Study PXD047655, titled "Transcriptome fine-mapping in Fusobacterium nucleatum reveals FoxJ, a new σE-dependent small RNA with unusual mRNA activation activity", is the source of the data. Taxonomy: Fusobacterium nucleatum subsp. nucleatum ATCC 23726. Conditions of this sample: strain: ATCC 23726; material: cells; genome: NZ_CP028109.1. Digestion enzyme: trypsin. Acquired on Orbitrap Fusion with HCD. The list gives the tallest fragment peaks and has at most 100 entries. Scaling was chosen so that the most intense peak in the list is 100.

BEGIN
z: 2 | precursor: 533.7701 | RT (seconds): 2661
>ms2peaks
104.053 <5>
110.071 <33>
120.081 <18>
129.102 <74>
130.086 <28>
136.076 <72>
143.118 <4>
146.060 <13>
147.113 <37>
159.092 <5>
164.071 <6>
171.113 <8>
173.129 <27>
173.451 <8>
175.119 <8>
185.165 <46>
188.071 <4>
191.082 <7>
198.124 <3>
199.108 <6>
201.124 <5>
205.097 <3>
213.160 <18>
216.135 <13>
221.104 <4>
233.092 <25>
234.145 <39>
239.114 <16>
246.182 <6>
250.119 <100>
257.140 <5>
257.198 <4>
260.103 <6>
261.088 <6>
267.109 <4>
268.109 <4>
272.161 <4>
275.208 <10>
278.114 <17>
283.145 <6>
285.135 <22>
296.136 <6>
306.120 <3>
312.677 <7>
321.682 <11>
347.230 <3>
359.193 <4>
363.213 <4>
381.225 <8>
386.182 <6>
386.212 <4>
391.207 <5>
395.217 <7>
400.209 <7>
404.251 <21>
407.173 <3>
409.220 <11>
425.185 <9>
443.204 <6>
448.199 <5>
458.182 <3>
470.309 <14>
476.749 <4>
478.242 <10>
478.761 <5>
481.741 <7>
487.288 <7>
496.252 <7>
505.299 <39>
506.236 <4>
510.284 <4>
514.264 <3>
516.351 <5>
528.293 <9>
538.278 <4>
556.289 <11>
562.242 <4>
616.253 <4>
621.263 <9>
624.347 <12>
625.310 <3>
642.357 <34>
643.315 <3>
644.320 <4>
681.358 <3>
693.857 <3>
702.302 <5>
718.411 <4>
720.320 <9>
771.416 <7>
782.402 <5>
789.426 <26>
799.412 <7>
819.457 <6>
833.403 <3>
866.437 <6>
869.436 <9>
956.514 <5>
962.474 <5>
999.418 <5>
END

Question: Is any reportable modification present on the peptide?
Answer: None to report.

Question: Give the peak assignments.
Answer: imm H (110.071), imm F (120.081), y1-H2O (129.102), y1-NH3 (130.086), imm Y (136.076), GI-CO internal (143.118), y1 (147.113), GI internal (171.113), IS-CO internal (173.129), IS internal (201.124), y2-H2O (216.135), HT-H2O internal (221.104), y2 (234.145), HT internal (239.114), a2 (250.119), FH-CO internal (257.140), b2-H2O (260.103), b2-NH3 (261.088), TGI internal (272.161), b2 (278.114), FH internal (285.135), HTG internal (296.136), y6-H2O^2 (312.677), y6^2 (321.682), y3 (347.230), TGIS internal (359.193), FHT internal (386.182), y7-H2O^2 (386.212), y7^2 (395.217), y4 (404.251), b3-H2O (407.173), HTGI internal (409.220), b3 (425.185), FHTG internal (443.204), YFH internal (448.199), y8^2 (476.749), y5-H2O (487.288), y5 (505.299), b4 (562.242), y6-H2O (624.347), y6 (642.357), b6-H2O (702.302), y7-H2O (771.416), y7 (789.426), b7 (833.403)

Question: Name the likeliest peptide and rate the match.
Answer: NYFHTGISK [99%]

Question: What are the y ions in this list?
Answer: y1, y2, y3, y4, y5, y6, y7 and y8.

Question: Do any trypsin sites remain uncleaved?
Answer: None.

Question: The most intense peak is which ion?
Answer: It is a2 at m/z 250.119: the first 2 residues (NY), charge 1+, minus CO.